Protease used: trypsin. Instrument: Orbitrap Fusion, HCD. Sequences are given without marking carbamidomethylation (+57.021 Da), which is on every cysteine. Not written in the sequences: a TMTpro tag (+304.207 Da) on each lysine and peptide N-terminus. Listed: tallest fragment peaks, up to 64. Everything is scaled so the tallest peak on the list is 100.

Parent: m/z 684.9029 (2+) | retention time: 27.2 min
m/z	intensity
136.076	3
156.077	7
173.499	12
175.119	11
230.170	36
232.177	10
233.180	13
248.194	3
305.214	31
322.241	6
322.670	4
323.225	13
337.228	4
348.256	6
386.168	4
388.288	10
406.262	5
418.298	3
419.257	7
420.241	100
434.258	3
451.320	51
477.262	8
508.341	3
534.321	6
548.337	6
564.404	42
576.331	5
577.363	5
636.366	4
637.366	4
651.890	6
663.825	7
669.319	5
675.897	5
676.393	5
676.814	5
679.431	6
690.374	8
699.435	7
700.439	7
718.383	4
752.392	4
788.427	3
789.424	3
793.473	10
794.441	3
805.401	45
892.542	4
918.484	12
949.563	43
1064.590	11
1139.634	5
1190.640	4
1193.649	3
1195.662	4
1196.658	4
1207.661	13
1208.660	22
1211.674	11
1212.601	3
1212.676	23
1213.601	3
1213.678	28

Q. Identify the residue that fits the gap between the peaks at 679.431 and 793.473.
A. The interval measures 114.042 and matches asparagine (N), residue mass 114.043.

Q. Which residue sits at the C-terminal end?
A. Lysine, i.e. K.

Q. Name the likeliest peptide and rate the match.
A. DGVNDIK 0.99

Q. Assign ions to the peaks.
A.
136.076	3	n/a
156.077	7	n/a
173.499	12	n/a
175.119	11	n/a
230.170	36	n/a
232.177	10	n/a
233.180	13	n/a
248.194	3	n/a
305.214	31	whole tag
322.241	6	n/a
322.670	4	n/a
323.225	13	n/a
337.228	4	n/a
348.256	6	n/a
386.168	4	int(GVND)
388.288	10	n/a
406.262	5	n/a
418.298	3	n/a
419.257	7	n/a
420.241	100	b_1
434.258	3	n/a
451.320	51	y_1
477.262	8	b_2
508.341	3	n/a
534.321	6	n/a
548.337	6	a_3
564.404	42	y_2
576.331	5	b_3
577.363	5	n/a
636.366	4	n/a
637.366	4	n/a
651.890	6	n/a
663.825	7	n/a
669.319	5	n/a
675.897	5	precursor-18^2+
676.393	5	precursor-17^2+
676.814	5	n/a
679.431	6	y_3
690.374	8	b_4
699.435	7	n/a
700.439	7	n/a
718.383	4	n/a
752.392	4	n/a
788.427	3	n/a
789.424	3	n/a
793.473	10	y_4
794.441	3	n/a
805.401	45	b_5
892.542	4	y_5
918.484	12	b_6
949.563	43	y_6
1064.590	11	n/a
1139.634	5	n/a
1190.640	4	n/a
1193.649	3	n/a
1195.662	4	n/a
1196.658	4	n/a
1207.661	13	n/a
1208.660	22	n/a
1211.674	11	n/a
1212.601	3	n/a
1212.676	23	n/a
1213.601	3	n/a
1213.678	28	n/a